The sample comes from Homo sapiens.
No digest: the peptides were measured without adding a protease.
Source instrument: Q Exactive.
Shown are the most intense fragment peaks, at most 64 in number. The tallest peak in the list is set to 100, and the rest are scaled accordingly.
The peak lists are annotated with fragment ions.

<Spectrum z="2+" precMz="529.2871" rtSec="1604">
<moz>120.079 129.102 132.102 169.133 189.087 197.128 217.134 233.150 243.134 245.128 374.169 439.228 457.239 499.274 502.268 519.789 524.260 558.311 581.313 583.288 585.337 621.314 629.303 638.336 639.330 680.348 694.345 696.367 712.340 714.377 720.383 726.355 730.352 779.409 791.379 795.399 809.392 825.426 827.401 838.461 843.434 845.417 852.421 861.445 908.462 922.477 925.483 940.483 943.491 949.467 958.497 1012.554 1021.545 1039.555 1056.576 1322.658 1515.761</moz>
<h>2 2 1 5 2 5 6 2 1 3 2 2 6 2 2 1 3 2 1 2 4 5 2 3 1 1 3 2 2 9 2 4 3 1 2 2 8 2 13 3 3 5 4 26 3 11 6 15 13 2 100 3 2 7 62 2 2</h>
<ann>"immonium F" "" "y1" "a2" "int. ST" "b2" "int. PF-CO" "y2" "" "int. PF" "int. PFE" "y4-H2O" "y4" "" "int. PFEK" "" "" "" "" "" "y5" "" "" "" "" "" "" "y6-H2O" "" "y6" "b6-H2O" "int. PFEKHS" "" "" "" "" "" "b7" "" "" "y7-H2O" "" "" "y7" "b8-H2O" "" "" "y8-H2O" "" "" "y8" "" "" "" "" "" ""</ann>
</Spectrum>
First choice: VPFEKHSTL
ID confidence: confident, 99%
Error: -0.7 ppm; Explained intensity: 53%; Bond coverage: 7 of 8; From protein: 6-phosphogluconolactonase (PGLS, O95336); Species: Homo sapiens; Measured neutral mass: 1056.560 Da; Residues whose order the peaks leave open: H6-S7